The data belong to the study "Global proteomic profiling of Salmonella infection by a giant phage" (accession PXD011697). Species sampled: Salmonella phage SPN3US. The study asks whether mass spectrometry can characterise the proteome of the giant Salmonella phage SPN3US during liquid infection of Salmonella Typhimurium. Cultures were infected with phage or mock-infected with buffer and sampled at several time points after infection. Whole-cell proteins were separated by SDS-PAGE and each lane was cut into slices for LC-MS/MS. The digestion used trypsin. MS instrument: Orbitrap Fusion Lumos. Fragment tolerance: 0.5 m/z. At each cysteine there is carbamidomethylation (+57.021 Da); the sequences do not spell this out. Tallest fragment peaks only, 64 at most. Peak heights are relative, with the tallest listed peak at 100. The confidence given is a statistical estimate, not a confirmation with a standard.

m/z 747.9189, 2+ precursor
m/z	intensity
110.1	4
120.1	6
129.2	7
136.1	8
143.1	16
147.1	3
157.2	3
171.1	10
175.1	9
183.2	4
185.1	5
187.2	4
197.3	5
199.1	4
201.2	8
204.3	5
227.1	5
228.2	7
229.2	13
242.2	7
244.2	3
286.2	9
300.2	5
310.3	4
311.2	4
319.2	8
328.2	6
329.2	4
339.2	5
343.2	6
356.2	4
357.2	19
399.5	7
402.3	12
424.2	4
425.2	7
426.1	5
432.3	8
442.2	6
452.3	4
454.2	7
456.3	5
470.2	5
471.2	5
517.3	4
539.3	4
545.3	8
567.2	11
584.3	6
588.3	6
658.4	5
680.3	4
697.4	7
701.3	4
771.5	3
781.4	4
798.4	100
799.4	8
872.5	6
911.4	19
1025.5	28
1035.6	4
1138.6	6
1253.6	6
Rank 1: GAIDLNLPLADNLR
Match probability: 99%
Monoisotopic mass: 1493.8202 Da
Share of listed intensity explained: 56%
Marked peaks: y7 798.4 | y9 1025.5 | y8 911.4 | b4 357.2 | y3 402.3 | b6-NH3 567.2 | y1 175.1 | y7 isotope 799.4 | b2 129.2 | b3 242.2 | b7 697.4 | y10 1138.6 | y5 588.3 | y11 1253.6 | b6 584.3 | a5 442.2 | b5 470.2 | y8^2 456.3 | b4-H2O 339.2 | y4 517.3 | y7-NH3 781.4 | b5-H2O 452.3 | y6 701.3 | b7-NH3 680.3 | y1-H2O 157.2